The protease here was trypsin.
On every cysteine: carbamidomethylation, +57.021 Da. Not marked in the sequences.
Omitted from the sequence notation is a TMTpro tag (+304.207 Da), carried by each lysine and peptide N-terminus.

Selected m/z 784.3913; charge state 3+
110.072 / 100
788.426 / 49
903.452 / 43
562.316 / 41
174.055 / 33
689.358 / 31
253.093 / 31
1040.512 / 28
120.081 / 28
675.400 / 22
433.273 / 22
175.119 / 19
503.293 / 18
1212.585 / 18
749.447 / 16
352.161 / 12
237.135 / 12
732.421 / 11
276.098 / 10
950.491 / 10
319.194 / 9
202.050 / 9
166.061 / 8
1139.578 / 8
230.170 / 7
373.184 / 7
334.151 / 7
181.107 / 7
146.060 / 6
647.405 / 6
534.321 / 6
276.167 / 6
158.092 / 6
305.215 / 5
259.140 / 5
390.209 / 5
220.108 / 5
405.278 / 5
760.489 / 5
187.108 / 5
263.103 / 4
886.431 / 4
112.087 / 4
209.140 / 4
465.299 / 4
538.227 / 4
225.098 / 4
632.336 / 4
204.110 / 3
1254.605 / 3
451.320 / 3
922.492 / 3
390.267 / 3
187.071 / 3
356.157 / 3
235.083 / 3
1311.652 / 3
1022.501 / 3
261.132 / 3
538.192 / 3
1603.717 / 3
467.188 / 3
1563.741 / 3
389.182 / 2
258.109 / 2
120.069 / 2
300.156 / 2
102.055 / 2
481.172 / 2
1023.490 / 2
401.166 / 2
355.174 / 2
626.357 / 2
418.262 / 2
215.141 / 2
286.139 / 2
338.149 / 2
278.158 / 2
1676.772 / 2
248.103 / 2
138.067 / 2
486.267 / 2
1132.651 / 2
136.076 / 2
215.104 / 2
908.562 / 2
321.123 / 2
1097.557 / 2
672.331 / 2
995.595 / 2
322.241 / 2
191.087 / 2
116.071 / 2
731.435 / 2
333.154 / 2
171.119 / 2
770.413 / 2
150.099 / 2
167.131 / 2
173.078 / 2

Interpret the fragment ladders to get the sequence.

A precursor at m/z 784.3913 with charge 3+ means a neutral mass of 2350.152 Da.

y series, C-terminal end first, starting from the mass of water plus a proton (19.018):
y1 175.119: +156.101 = R
y2 276.167: +101.048 = T
y3 390.209: +114.042 = N
y4 503.293: +113.084 = L/I
y5 632.336: +129.043 = E
y6 689.358: +57.022 = G
y7 788.426: +99.068 = V
y8 903.452: +115.026 = D
y9 1040.512: +137.060 = H
y10 1139.578: +99.066 = V
y11 1254.605: +115.027 = D
y? 1676.772: +422.167 = a gap, left open
Between the last y ion and the whole peptide (MH+): 674.39 = a gap, left open

b ions in order from the N-terminus, measured from a proton (1.007):
b1 433.273: +432.266 = Q with the terminal +304.21
b2 562.316: +129.043 = E
b3 675.400: +113.084 = L/I
b4 732.421: +57.021 = G
b? 950.491: +218.070 = maybe A + M(+15.99), or M + S; order not shown
b? 1097.557: +147.066 = F
b? 1212.585: +115.028 = D
b? 1311.652: +99.067 = V
b? 1563.741: +252.089 = maybe D + H; order not shown

So far the sequence reads QELG[gap 218.070]FDVHDVGELNTR, with masses in place of the unread parts. L = Leu or Ile.

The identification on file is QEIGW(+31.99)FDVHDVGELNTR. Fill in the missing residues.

218.070 = W(+31.99) (calculated 218.069)
Whole peptide: calculated 2350.151 Da, measured 2350.152.

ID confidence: 0.90
Fragment ions: 102.055 is imm. E | 110.072 is imm. H | 112.087 is imm. R-17 | 120.081 is imm. F | 158.092 is y1-17 | 175.119 is y1 | 187.071 is internal GE | 187.108 is internal DV-28 | 209.140 is internal VH-28 | 215.104 is internal DV | 225.098 is internal HD-28 | 237.135 is internal VH | 248.103 is internal GW(+31.99)-28 | 253.093 is internal HD | 259.140 is y2-17 | 263.103 is internal FD | 276.098 is internal GW(+31.99) | 276.167 is y2 | 286.139 is internal VGE | 300.156 is internal EIG | 305.215 is tag ion | 352.161 is internal DVH | 373.184 is y3-17 | 389.182 is internal IGW(+31.99) | 390.209 is y3 | 401.166 is internal DVGE | 405.278 is a1 | 433.273 is b1 | 467.188 is internal DVHD | 481.172 is internal W(+31.99)FD | 486.267 is y4-17 | 503.293 is y4 | 534.321 is a2 | 538.192 is internal GW(+31.99)FD | 562.316 is b2 | 632.336 is y5 | 647.405 is a3 | 672.331 is y6-17 | 675.400 is b3 | 689.358 is y6 | 732.421 is b4 | 770.413 is y7-18 | 788.426 is y7 | 886.431 is y8-17 | 903.452 is y8 | 922.492 is a5 | 950.491 is b5 | 1022.501 is y9-18 | 1023.490 is y9-17 | 1040.512 is y9 | 1097.557 is b6 | 1139.578 is y10 | 1212.585 is b7 | 1254.605 is y11 | 1311.652 is b8 | 1563.741 is b10 | 1676.772 is y14